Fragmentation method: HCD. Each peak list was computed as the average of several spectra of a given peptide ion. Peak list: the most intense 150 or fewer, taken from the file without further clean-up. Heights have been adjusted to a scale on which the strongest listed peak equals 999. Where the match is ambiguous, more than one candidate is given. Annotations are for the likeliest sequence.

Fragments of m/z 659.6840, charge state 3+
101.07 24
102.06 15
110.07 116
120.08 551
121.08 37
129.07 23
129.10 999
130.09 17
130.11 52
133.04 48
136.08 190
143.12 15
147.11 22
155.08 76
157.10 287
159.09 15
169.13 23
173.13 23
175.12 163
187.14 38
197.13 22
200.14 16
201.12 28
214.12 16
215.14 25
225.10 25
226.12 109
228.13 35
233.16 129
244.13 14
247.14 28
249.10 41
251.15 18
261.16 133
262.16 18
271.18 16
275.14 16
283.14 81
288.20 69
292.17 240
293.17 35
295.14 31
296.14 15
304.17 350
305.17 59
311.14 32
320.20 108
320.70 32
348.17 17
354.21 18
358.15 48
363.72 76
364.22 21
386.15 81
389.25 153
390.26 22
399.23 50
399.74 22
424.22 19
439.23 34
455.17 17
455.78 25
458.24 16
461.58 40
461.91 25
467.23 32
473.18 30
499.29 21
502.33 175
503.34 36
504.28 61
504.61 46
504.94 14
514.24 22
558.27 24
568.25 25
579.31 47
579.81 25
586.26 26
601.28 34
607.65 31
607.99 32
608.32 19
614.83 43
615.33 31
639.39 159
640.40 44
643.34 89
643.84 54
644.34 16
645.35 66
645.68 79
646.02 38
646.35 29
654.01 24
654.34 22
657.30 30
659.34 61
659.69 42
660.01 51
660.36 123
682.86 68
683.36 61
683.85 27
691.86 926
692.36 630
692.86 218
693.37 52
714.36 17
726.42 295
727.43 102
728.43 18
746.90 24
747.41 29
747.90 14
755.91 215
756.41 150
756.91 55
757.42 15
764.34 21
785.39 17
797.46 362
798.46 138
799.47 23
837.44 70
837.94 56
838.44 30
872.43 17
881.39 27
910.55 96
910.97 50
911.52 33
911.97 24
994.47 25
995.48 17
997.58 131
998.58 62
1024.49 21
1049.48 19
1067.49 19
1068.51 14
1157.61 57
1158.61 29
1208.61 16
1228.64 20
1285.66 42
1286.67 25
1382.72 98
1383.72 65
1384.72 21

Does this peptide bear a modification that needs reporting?
Yes. Mods: carbamylation on the N-terminus and carbamidomethylation on C8.

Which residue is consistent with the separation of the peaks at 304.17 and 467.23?
The distance between the peaks is 163.06, which fits the residue mass of tyrosine (Y), 163.06.

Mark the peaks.
175.12 -> y1+ +R; 288.20 -> y2+ +L; 389.25 -> y3+ +T; 502.33 -> y4+ +I; 639.39 -> y5+ +H; 320.20 -> y5++; 726.42 -> y6+ +S; 363.72 -> y6++; 797.46 -> y7+ +A; 399.23 -> y7++; 910.55 -> y8+ +L; 455.78 -> y8++; 997.58 -> y9+ +S; 499.29 -> y9++; 1157.61 -> y10+ +C[+57.0215]; 579.31 -> y10++; 1228.64 -> y11+ +A; 614.83 -> y11++; 1285.66 -> y12+ +G; 643.34 -> y12++; 1382.72 -> y13+ +P; 691.86 -> y13++; 755.91 -> y14++ +K; 504.28 -> y14+++; 837.44 -> y15++ +Y; 910.97 -> y16++ +F; 607.65 -> y16+++; 157.10 -> b1+ +[+43.0058]-L; 304.17 -> b2+ +F; 467.23 -> b3+ +Y; 1067.49 -> b9+; 271.18 -> y2-NH3+; 682.86 -> y13-H2O++; 746.90 -> y14-H2O++; 1049.48 -> b9-H2O+; 129.10 -> a1+; 439.23 -> a3+; 654.01 -> precursor-NH3+++; 659.69 -> precursor+++; 101.07 -> int(GA-CO); 129.07 -> int(GA); 155.08 -> int(PG); 173.13 -> int(SL-CO); 187.14 -> int(IT-CO); 197.13 -> int(IT-H2O); 201.12 -> int(SL); 215.14 -> int(IT); 225.10 -> int(SH); 226.12 -> int(PGA); 251.15 -> int(HI); 283.14 -> int(FY-CO); 292.17 -> int(YK); 296.14 -> int(ASH); 311.14 -> int(FY); 354.21 -> int(KPGA); 386.15 -> int(PGAC[+57.0215]); 473.18 -> int(PGAC[+57.0215]S); 586.26 -> int(PGAC[+57.0215]SL); 110.07 -> Imm-H; 120.08 -> Imm-F; 133.04 -> Imm-C(cam); 136.08 -> Imm-Y; 121.08 -> Imm-F M+1; 130.11 -> a1+ M+1; 293.17 -> int(YK) M+1; 305.17 -> b2+ M+1; 320.70 -> y5++ M+1; 364.22 -> y6++ M+1; 390.26 -> y3+ M+1; 399.74 -> y7++ M+1; 503.34 -> y4+ M+1; 504.61 -> y14+++ M+1; 504.94 -> y14+++ M+2; 579.81 -> y10++ M+1; 607.99 -> y16+++ M+1; 608.32 -> y16+++ M+2; 615.33 -> y11++ M+1; 640.40 -> y5+ M+1; 643.84 -> y12++ M+1; 644.34 -> y12++ M+2; 654.34 -> precursor-NH3+++ M+1; 660.01 -> precursor+++ M+1; 683.36 -> y13-H2O++ M+1; 683.85 -> y13-H2O++ M+2; 692.36 -> y13++ M+1; 692.86 -> y13++ M+2; 693.37 -> y13++ M+3; 727.43 -> y6+ M+1; 728.43 -> y6+ M+2; 747.41 -> y14-H2O++ M+1; 747.90 -> y14-H2O++ M+2; 756.41 -> y14++ M+1; 756.91 -> y14++ M+2; 757.42 -> y14++ M+3; 798.46 -> y7+ M+1; 799.47 -> y7+ M+2; 837.94 -> y15++ M+1; 838.44 -> y15++ M+2; 998.58 -> y9+ M+1; 1068.51 -> b9+ M+1; 1158.61 -> y10+ M+1; 1286.67 -> y12+ M+1; 1383.72 -> y13+ M+1; 1384.72 -> y13+ M+2

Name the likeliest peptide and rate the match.
[+43.0058]-LFYKPGAC[+57.0215]SLASHITLR
Confidence: 0.99